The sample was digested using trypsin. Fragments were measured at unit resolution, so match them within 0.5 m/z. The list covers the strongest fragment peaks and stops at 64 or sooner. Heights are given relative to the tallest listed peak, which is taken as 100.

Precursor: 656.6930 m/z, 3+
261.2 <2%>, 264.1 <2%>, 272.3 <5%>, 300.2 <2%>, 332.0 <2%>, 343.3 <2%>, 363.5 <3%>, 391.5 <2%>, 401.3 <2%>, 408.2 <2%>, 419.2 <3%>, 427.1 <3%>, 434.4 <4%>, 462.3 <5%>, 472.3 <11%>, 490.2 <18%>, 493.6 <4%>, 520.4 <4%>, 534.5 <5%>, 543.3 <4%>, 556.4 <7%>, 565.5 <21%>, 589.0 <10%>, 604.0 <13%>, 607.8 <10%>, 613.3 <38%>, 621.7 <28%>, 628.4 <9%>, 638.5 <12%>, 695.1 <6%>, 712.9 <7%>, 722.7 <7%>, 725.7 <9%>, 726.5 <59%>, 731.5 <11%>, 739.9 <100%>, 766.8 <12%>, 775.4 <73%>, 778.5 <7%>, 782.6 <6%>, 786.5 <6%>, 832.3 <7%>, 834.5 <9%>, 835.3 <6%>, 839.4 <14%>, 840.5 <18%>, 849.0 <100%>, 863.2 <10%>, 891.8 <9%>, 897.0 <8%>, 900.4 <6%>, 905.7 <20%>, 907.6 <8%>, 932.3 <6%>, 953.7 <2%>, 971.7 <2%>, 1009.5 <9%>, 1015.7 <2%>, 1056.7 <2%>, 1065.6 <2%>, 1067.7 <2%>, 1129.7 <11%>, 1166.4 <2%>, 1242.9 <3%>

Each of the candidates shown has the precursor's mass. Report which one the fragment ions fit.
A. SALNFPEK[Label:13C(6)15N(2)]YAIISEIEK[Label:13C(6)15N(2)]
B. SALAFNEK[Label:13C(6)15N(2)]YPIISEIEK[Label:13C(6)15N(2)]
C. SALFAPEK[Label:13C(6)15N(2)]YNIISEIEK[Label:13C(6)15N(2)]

Answer: C

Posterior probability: 99%
What each peak is: 272.3 [b3], 419.2 [b4], 427.1 [b8++], 472.3 [b5-H2O], 490.2 [b5], 556.4 [b10-H2O++], 565.5 [b10++], 604.0 [y15+++], 613.3 [y5], 621.7 [b11++], 712.9 [b13-H2O++], 726.5 [y6], 739.9 [y12++], 775.4 [y13++], 786.5 [b14++], 839.4 [y7], 849.0 [y14++], 905.7 [y15++], 907.6 [b16++], 1129.7 [b10]